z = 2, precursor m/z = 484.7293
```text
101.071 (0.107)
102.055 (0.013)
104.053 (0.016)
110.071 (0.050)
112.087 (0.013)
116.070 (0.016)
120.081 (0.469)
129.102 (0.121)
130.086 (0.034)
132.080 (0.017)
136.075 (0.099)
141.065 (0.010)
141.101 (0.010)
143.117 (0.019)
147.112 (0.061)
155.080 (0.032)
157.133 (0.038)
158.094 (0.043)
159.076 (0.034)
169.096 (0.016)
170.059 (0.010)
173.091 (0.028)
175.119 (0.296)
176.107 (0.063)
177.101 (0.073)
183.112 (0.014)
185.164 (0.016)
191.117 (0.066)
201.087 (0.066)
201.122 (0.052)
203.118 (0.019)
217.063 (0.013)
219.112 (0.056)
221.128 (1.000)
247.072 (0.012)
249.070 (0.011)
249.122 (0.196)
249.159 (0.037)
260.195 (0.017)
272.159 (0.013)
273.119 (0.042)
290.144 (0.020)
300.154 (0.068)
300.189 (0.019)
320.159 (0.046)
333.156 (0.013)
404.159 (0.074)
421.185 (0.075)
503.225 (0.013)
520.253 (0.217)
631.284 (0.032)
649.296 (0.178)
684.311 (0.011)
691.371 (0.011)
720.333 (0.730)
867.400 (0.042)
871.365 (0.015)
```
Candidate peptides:
1) TFAEVMDR - 99%
Modified residues: none
Formula: C41H65N11O14S
Calculated mass: 967.4433 Da
Precursor mass error: +0.8 ppm
Explained intensity: 78%
Backbone bonds with an ion: 7 of 7
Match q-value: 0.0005
Neutral mass: 967.444 Da
Order not fixed by the main ion series: none
Explained peaks: 175.119: y1, 290.144: y2, 421.185: y3, 520.253: y4, 649.296: y5, 720.333: y6, 867.400: y7, 249.122: b2, 320.159: b3, 158.094: y1-NH3, 273.119: y2-NH3, 404.159: y3-NH3, 503.225: y4-NH3, 631.284: y5-H2O, 221.128: a2, 173.091: int. AE-CO, 191.117: int. FA-CO, 201.087: int. AE, 219.112: int. FA, 247.072: int. MD, 300.154: int. AEV, 102.055: E immonium, 104.053: M immonium, 112.087: R-NH3 immonium, 120.081: F immonium

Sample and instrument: Protein digestion was performed with trypsin. Tandem mass spectra were obtained on Q Exactive.